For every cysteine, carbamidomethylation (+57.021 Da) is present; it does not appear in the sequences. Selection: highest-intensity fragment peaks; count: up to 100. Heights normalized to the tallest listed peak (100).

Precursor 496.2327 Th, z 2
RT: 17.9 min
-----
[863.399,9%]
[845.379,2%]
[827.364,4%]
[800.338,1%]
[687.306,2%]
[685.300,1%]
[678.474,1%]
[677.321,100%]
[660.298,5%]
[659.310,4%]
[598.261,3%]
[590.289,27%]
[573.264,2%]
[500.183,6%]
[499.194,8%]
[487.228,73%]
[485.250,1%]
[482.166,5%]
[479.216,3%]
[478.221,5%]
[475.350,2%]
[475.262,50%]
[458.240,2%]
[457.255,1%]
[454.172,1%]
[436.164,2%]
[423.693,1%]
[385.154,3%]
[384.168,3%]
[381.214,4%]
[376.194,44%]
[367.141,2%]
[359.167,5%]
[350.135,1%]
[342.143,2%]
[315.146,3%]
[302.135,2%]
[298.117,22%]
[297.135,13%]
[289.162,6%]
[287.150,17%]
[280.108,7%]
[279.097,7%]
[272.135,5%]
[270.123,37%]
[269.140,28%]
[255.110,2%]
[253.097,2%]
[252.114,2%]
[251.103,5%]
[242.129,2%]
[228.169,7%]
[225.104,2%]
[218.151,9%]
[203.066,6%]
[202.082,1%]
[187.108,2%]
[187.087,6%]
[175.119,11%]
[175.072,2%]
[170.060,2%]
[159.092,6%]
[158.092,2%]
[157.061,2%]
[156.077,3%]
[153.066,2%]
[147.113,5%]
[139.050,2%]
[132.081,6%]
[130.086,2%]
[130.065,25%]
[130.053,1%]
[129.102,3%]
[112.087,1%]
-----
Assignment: QWSDVSNR (prob. 99%)
PTMs: none; Formula: C41H62N14O15; Error: -1.1 ppm; Intensity explained: 68%; Bonds covered: 7 of 7; Organism: Equus caballus; Order not shown by the fragments: none
Fragment matches: 112.087: immonium R-NH3; 158.092: y1-NH3; 159.092: immonium W; 175.072: int SD-CO; 175.119: y1; 187.108: int VS; 202.082: int SN; 203.066: int SD; 272.135: y2-NH3; 287.150: a2; 289.162: y2; 297.135: b2-H2O; 298.117: b2-NH3; 302.135: int SDV; 315.146: b2; 359.167: y3-NH3; 376.194: y3; 384.168: b3-H2O; 385.154: b3-NH3; 423.693: y7-NH3 2+; 457.255: y4-H2O; 458.240: y4-NH3; 475.262: y4; 487.228: prec-H2O 2+; 499.194: b4-H2O; 573.264: y5-NH3; 590.289: y5; 598.261: b5-H2O; 659.310: y6-H2O; 660.298: y6-NH3; 677.321: y6; 685.300: b6-H2O; 863.399: y7

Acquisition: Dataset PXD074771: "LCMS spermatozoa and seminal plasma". Sampled organism(s): Equus caballus. Proteins were proteolysed with trypsin. The instrument was Q Exactive HF, and the fragmentation method was HCD.